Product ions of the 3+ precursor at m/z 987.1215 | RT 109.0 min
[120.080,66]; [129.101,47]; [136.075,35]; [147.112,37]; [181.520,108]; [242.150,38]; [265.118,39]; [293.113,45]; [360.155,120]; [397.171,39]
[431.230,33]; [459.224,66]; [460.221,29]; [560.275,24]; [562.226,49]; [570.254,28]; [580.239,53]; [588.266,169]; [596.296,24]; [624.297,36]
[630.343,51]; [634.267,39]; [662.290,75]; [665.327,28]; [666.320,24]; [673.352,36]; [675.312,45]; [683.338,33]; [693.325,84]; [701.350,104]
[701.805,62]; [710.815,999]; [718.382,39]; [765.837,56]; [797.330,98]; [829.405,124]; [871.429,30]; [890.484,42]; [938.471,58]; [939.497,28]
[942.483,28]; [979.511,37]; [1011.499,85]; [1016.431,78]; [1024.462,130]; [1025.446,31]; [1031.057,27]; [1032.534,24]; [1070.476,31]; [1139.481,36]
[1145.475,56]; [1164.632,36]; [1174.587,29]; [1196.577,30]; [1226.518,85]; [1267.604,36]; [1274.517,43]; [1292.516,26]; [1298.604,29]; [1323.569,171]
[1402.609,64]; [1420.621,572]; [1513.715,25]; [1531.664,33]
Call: EYFGTLPFDVELQPPSDGGIYNDEEK
Estimated probability: 90%
From protein: Uncharacterized protein (TGME49_314080, A0A125YNQ9)
Location: 101-126
Taxon: Toxoplasma gondii
Order not shown by the fragments: E1-Y2, F3-D9, V10-E11, L12-Q13, G18-I20, N22-E25
Identified fragments: {"710.815": "y13++", "1420.621": "y13", "1323.569": "y12", "588.266": "int. PFDVE", "1024.462": "y9", "360.155": "int. PFD", "701.350": "int. PFDVEL", "797.330": "y6", "1226.518": "y11", "693.325": "b6-H2O", "662.290": "y12++", "459.224": "int. PFDV", "120.080": "immonium F", "1402.609": "y13-H2O", "701.805": "y13-H2O++", "765.837": "y14-H2O++", "580.239": "b5-H2O", "129.101": "y1-H2O", "293.113": "b2", "265.118": "a2", "634.267": "y5", "397.171": "int. PPSD", "242.150": "int. LQ", "147.112": "y1", "1139.481": "y10", "136.075": "immonium Y", "1531.664": "y14-NH3", "1070.476": "b9", "1298.604": "b11", "570.254": "y10++"}

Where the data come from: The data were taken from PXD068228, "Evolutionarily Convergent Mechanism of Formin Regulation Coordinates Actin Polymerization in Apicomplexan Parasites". The sample under study is from Toxoplasma gondii ME49. Conditions of this sample: strain: ME49; extract: in-gel tryptic digest. Cleaved with trypsin. Spectrometer: Orbitrap Eclipse.